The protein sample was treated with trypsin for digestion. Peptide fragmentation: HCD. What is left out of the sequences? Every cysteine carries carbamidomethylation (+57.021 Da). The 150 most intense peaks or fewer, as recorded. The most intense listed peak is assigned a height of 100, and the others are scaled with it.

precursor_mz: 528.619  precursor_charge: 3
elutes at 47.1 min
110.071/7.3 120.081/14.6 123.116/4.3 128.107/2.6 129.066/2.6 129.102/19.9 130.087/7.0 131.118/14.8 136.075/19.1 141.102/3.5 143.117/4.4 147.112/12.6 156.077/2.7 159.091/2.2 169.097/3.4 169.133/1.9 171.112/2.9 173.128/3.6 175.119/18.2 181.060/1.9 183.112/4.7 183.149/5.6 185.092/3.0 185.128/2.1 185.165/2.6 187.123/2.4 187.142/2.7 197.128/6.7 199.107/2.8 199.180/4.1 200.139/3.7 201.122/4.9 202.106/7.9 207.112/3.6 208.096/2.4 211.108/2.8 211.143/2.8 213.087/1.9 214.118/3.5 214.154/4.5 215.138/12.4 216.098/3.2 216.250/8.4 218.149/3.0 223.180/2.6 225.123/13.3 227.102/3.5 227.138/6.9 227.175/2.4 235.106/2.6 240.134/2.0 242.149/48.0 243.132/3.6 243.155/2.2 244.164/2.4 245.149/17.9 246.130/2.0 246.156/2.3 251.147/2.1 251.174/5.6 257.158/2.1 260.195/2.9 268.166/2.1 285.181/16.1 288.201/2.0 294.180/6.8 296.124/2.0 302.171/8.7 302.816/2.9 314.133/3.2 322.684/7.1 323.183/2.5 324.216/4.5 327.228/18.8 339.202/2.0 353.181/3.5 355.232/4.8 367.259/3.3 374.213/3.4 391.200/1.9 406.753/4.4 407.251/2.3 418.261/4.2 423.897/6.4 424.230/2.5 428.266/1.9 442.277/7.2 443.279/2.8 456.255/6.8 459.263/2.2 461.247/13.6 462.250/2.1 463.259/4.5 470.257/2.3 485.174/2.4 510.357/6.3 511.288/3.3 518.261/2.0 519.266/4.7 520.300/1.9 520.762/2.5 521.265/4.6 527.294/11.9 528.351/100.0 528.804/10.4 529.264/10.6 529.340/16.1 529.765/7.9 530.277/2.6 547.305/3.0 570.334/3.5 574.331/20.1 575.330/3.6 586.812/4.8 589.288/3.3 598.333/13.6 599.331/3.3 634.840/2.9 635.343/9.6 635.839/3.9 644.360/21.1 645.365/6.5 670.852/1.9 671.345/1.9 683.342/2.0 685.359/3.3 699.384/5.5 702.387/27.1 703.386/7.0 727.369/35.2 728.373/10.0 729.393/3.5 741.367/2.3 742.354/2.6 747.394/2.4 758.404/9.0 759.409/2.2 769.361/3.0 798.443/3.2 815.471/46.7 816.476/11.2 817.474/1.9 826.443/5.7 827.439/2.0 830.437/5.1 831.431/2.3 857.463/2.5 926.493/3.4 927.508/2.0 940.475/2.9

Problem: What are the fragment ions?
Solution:
147.11 y1
218.15 y2
418.26 y4
547.31 y5
644.36 y6
322.68 y6++
758.40 y7
857.46 y8
456.26 b4
598.33 b6
727.37 b7
826.44 b8
940.48 b9
519.27 b10++
129.10 y1-H2O
130.09 y1-NH3
200.14 y2-H2O
201.12 y2-NH3
530.28 y5-NH3
741.37 y7-NH3
520.76 y10-NH3++
570.33 a6
798.44 a8
323.18 y6++ isotope
599.33 b6 isotope
645.37 y6 isotope
728.37 b7 isotope
759.41 y7 isotope
827.44 b8 isotope

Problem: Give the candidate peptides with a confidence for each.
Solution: RGLEAAEVNPESLAK
Estimated confidence: firm
Probable co-eluting peptide: LQIQLSAQR, 2+, precursor 528.81. Ions: y1 175.12, b2 242.15, b3 355.23, y3 374.21, y4 461.25, y5 574.33, y6 702.39, y7 815.47